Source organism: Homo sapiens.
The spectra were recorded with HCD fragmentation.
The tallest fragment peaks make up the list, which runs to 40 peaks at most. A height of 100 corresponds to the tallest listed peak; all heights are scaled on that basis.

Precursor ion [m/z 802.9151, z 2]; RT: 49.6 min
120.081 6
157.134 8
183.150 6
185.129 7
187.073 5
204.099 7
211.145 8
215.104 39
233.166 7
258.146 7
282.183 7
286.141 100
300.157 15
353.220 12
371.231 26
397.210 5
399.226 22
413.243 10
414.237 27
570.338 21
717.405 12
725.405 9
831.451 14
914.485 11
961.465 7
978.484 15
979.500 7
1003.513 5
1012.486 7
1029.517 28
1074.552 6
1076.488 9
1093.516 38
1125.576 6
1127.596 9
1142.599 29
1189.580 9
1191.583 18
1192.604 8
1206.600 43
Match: VDAILDM[Oxidation]NFRPLAN (confident)
Organism: Homo sapiens
Measured neutral mass: 1603.816 Da
Order not shown by the fragments: V1-D2, P11-L12, A13-N14
Explained peaks: 286.14 (b3), 1206.60 (y10), 215.10 (b2), 1093.52 (y9), 1142.60 (y10-CH4SO), 1029.52 (y9-CH4SO), 414.24 (y4), 371.23 (a4), 399.23 (b4), 570.34 (y5), 1191.58 (b10), 978.48 (y8), 300.16 (y3-NH3), 831.45 (y7), 717.41 (y6), 914.49 (y8-CH4SO), 413.24 (int. DAIL), 1076.49 (y9-NH3), 1127.60 (b10-CH4SO), 1189.58 (y10-NH3), 211.15 (int. PL), 157.13 (int. AI-CO), 258.15 (a3), 204.10 (y2), 961.47 (y8-NH3), 282.18 (int. PLA), 185.13 (int. AI), 120.08 (imm(F)), 183.15 (int. PL-CO), 187.07 (y2-NH3), 397.21 (y4-NH3)